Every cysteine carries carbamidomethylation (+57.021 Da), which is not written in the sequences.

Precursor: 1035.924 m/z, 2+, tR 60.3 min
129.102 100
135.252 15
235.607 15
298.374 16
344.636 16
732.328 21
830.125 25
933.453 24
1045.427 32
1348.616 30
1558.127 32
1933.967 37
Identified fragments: nothing assigned
Assignment: no peptide assigned

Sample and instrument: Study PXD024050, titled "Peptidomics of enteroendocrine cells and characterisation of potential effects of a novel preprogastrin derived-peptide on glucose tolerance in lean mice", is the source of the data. The sample was sourced from Mus musculus. The samples were not digested with a protease. The instrument used was Q Exactive.